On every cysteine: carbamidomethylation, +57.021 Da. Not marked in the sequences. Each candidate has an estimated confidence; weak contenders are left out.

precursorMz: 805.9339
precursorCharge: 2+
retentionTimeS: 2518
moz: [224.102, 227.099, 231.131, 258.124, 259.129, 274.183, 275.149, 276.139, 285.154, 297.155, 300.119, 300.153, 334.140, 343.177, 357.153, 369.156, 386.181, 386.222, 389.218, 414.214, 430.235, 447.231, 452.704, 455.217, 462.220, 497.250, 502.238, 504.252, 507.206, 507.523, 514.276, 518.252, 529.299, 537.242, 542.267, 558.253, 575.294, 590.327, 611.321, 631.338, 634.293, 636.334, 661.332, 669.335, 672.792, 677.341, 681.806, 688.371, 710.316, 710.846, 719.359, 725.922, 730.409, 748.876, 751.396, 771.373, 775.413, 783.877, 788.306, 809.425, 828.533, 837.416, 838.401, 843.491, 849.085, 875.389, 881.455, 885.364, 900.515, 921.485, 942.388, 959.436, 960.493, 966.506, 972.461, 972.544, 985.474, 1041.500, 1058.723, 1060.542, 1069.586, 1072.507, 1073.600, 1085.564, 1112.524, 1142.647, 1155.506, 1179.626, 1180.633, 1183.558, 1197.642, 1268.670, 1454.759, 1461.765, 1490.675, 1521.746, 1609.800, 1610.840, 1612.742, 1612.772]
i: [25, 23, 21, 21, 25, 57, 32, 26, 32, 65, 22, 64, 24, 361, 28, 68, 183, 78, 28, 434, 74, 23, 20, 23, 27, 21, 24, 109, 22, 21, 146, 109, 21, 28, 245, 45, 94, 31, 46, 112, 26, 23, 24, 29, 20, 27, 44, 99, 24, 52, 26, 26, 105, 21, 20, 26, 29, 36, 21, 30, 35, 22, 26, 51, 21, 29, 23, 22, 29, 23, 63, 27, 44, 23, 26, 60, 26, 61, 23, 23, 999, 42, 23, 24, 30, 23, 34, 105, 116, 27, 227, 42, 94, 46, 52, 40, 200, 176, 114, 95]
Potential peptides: {"GVWAQPELVIEDVR": "confident, 99%"}
Elemental formula: C73H115N19O22
Precursor mass error: +4.2 ppm
Bonds covered: 11 of 13
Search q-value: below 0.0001
From protein: Lysophospholipase (CCNA_02165, A0A0H3C8D3)
Location: 107-120
Organism: Caulobacter vibrioides
Measured neutral mass: 1609.853 Da
Order not fixed by the main ion series: G1-V2, V13-R14
Matched peaks: 1069.586 (y9), 414.214 (b4), 343.177 (b3), 542.267 (b5), 1197.642 (y10), 386.181 (WAQ internal), 1610.840 (p), 514.276 (a5), 1180.633 (y10-NH3), 631.338 (y5), 518.252 (y4), 1179.626 (y10-H2O), 730.409 (y6), 1454.759 (y12), 297.155 (AQP internal), 972.544 (y8), 274.183 (y2), 843.491 (y7), 1268.670 (y11), 590.327 (y10-H2O^2), 389.218 (y3), 719.359 (y12-NH3^2), 881.455 (b8), 258.124 (WA internal)

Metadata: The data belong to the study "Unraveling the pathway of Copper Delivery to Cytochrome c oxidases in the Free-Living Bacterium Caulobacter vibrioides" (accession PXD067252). This sample is of Caulobacter vibrioides NA1000 origin. Sample conditions: strain: NA1000; material: whole cells. Protease for the digest: trypsin. Instrument: timsTOF Pro.